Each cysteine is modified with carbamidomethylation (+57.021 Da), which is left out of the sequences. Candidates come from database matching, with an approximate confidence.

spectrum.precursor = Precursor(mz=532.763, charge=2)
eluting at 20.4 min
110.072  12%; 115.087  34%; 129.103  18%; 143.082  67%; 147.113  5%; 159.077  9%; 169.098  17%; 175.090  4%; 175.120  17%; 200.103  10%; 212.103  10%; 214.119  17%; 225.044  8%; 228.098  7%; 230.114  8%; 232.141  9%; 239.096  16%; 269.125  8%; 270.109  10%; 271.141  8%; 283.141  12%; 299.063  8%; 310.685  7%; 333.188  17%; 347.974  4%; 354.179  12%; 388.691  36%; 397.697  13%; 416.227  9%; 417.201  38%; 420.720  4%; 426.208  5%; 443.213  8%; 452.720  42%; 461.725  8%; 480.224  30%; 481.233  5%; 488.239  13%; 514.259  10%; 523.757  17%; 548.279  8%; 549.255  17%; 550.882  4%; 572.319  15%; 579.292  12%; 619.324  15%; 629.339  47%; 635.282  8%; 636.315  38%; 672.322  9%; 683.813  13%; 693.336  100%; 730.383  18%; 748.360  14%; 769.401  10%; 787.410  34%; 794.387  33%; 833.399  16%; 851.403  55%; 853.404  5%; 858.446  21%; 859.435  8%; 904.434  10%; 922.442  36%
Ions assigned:
ion	m/z
y1 +R	175.12
y2 +G	232.14
y3 +T	333.19
y4 +M(+15.99)	480.22
y5 +V	579.29
y6 +G	636.32
y7 +G	693.34
y8 +T	794.39
y8²⁺	397.70
y9 +G	851.40
y9²⁺	426.21
y10 +A	922.44
y10²⁺	461.73
b2 +AA	143.08
b3 +A	214.12
b4 +G	271.14
y4-CH4SO	416.23
y6-CH4SO	572.32
y7-CH4SO	629.34
y8-CH4SO	730.38
y8-H2O²⁺	388.69
y9-CH4SO	787.41
y9-H2O	833.40
y9-H2O²⁺	417.20
y10-CH4SO	858.45
y10-H2O	904.43
y10-H2O²⁺	452.72
y11-H2O²⁺	488.24
b5-H2O	354.18
a2	115.09
prec-H2O²⁺	523.76
GT internal	159.08
AAG internal	200.10
AGT-H2O internal	212.10
AGT internal	230.11
Matches:
- AAAGTGGVM(+15.99)TGR - 99%
Modifications: oxidation on M9 | Molecular formula: C41H73N15O16S | Theoretical neutral mass: 1063.5080 Da | Matched intensity: 76% | Source protein: Plasminogen activator inhibitor 2 (SERPINB2, P05120) | Organism: Homo sapiens

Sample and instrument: Sample species: Homo sapiens. Fragmentation was done with HCD.